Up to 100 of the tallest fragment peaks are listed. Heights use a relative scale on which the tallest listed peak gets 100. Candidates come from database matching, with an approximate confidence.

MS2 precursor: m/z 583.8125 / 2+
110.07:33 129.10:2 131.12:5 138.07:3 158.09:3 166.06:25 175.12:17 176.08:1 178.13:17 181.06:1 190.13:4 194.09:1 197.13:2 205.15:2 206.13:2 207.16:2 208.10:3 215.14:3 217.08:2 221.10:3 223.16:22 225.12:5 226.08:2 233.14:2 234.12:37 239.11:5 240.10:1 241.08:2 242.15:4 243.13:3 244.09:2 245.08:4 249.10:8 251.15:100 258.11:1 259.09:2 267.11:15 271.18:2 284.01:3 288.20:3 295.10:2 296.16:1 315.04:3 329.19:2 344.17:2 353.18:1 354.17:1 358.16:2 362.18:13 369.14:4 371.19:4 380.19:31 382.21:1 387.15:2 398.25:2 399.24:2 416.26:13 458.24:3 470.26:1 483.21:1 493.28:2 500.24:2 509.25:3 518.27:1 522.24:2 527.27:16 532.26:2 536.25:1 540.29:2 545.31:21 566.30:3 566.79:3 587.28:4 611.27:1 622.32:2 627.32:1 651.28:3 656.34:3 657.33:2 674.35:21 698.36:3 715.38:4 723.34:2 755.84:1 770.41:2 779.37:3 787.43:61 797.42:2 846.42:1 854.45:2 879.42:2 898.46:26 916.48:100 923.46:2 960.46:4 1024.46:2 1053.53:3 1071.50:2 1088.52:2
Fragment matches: 175.12 [y1 +R], 288.20 [y2 +L], 416.26 [y3 +Q], 545.31 [y4 +E], 674.35 [y5 +E], 787.43 [y6 +L], 916.48 [y7 +E], 1053.53 [y8 +H], 527.27 [y8²⁺], 251.15 [b2 +LH], 380.19 [b3 +E], 493.28 [b4 +L], 622.32 [b5 +E], 879.42 [b7 +EQ], 158.09 [y1-NH3], 271.18 [y2-NH3], 398.25 [y3-H2O], 399.24 [y3-NH3], 656.34 [y5-H2O], 657.33 [y5-NH3], 770.41 [y6-NH3], 898.46 [y7-H2O], 518.27 [y8-H2O²⁺], 233.14 [b2-H2O], 362.18 [b3-H2O], 223.16 [a2], 215.14 [internal-EL-CO], 225.12 [internal-EL-H2O], 239.11 [internal-HE-CO], 240.10 [internal-EQ-H2O], 241.08 [internal-EE-H2O], 242.15 [internal-QL], 243.13 [internal-EL], 249.10 [internal-HE-H2O], 258.11 [internal-EQ], 259.09 [internal-EE], 267.11 [internal-HE], 353.18 [internal-EQL-H2O], 369.14 [internal-EEQ-H2O], 371.19 [internal-EQL], 387.15 [internal-EEQ], 500.24 [internal-LEEQ], 110.07 [immonium H]
Suggested sequence: LHELEEQLR
P(correct): 0.99
Molecular formula: C50H83N15O17
Theoretical neutral mass: 1165.6091 Da
Mass error: +1.1 ppm
Intensity explained: 74%
Bond coverage: 8 of 8
Species: Homo sapiens

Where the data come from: In terms of species, the sample is from Homo sapiens. enzyme=trypsin. The fragments were produced by HCD.